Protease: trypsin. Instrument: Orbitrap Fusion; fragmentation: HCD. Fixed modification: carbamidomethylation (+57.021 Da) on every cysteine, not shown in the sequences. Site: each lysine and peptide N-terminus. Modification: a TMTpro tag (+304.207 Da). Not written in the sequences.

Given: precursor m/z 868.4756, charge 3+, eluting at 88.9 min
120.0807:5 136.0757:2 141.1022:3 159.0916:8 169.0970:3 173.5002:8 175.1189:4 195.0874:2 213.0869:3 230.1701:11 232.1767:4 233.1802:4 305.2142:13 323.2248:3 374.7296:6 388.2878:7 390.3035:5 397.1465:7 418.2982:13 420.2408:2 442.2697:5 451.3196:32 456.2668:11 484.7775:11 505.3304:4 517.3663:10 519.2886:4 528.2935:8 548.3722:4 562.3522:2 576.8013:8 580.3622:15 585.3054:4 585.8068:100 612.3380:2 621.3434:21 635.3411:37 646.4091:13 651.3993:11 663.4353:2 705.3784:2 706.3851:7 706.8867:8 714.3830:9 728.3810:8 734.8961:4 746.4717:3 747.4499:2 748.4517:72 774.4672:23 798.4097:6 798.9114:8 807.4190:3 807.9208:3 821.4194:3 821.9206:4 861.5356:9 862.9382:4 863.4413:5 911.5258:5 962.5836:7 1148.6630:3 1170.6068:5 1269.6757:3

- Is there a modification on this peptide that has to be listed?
  Modifications to report: none.

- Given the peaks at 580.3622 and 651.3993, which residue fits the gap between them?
  Observed 71.0371, residue mass 71.0371, matched to alanine (A).

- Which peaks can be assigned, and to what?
  y1 +K 451.3196
y2 +E 580.3622
y3 +A 651.3993
y4 +P 748.4517
y4^2 374.7296
y5 +L 861.5356
y6 +T 962.5836
y7 +W 1148.6630
b1 +L 418.2982
b2 +V 517.3663
b3 +E 646.4091
b4 +Q 774.4672
b5 +H 911.5258
b5^2 456.2668
b6^2 +G 484.7775
b7^2 +S 528.2935
b8 +D 1170.6068
b8^2 585.8068
b9 +V 1269.6757
b9^2 635.3411
b10^2 +W 728.3810
b11^2 +W 821.4194
y2-18 562.3522
b7-18^2 519.2886
b8-18^2 576.8013
b12-18^2 862.9382
a1 390.3035
a4 746.4717
internal PA-28 141.1022
internal PA 169.0970
internal HG 195.0874
internal HGSD 397.1465
Imm-W 159.0916
cleaved tag 305.2142
b11^2 iso1 821.9206
b12-18^2 iso1 863.4413

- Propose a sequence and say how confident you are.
  LVEQHGSDVWWTLPAEK
Probability: 99%

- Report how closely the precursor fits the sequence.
  The calculated m/z equals 868.4753; accordingly, the error equals +0.3 ppm.

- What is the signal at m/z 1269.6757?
  m/z 1269.6757 = b9; the first 9 residues (LVEQHGSDV), charge 1+.

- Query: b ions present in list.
  b1, b2, b3, b4, b5, b6, b7, b8, b9, b10 and b11.

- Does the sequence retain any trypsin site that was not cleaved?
  There are none.